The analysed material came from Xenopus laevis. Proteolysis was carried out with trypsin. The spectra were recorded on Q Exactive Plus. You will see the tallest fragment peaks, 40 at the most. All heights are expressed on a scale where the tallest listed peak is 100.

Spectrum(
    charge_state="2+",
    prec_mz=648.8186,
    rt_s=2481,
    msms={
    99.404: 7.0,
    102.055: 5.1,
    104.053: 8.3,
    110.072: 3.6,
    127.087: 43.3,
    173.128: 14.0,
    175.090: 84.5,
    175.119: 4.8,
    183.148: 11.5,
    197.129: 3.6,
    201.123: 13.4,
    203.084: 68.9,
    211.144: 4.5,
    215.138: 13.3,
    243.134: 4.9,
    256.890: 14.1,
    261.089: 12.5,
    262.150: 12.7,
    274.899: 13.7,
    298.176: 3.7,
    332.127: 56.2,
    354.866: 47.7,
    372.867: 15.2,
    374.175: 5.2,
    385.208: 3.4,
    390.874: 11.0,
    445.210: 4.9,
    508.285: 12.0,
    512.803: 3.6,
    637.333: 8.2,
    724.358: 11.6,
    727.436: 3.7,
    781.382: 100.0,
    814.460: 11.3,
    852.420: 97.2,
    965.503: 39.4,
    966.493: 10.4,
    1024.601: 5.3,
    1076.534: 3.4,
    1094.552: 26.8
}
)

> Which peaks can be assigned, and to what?
781.382 → y7
852.420 → y8
175.090 → a2
203.084 → b2
332.127 → b3
965.503 → y9
1094.552 → y10
215.138 → EL-CO internal
262.150 → y2
261.089 → ME internal
508.285 → y4
724.358 → y6
104.053 → immonium M
637.333 → y5
374.175 → MEL internal
102.055 → immonium E
243.134 → EL internal
445.210 → b4
175.119 → y1
1076.534 → y10-H2O

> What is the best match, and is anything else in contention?
  AMELAGSEFVSR (99%)

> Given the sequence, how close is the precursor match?
The m/z should be 648.8163 in theory, so the error is +3.6 ppm.

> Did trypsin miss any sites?
Zero.